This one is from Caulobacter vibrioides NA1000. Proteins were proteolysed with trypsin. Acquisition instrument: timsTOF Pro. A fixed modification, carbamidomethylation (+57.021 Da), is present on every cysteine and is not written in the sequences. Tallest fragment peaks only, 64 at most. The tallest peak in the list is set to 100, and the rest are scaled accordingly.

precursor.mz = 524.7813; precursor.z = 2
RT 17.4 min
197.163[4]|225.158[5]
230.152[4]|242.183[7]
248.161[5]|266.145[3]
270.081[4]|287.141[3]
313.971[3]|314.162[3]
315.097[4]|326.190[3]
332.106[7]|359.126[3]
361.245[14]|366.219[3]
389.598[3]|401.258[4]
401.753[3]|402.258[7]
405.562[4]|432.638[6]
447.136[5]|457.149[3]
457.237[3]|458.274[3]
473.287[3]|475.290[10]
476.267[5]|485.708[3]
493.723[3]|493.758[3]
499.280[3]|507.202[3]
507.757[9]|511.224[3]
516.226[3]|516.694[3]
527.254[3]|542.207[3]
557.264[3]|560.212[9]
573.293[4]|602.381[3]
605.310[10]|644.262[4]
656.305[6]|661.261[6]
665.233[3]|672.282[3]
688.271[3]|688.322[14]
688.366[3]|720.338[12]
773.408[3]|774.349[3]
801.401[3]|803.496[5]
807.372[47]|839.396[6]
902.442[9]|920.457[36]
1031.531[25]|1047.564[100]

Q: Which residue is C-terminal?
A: It is lysine (K).

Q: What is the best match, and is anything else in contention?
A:
1. KLSDEDLTK [almost certain]

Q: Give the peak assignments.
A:
y2 +TK: 248.16
y3 +L: 361.25
y4 +D: 476.27
y5 +E: 605.31
y6 +D: 720.34
y7 +S: 807.37
y8 +L: 920.46
b2 +KL: 242.18
b5 +SDE: 573.29
b6 +D: 688.32
b7 +L: 801.40
b8 +T: 902.44
y2-H2O: 230.15
b2-NH3: 225.16
a7: 773.41
internal SDE: 332.11
internal SDED: 447.14

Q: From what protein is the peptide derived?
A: Uncharacterized protein (CCNA_01784, A0A0H3C8T9), residues 72 to 80.

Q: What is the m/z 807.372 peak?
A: The ion y7 accounts for m/z 807.372: the last 7 residues (SDEDLTK), charge 1+.

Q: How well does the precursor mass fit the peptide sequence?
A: The expected m/z is 524.7797, making the error +3.1 ppm.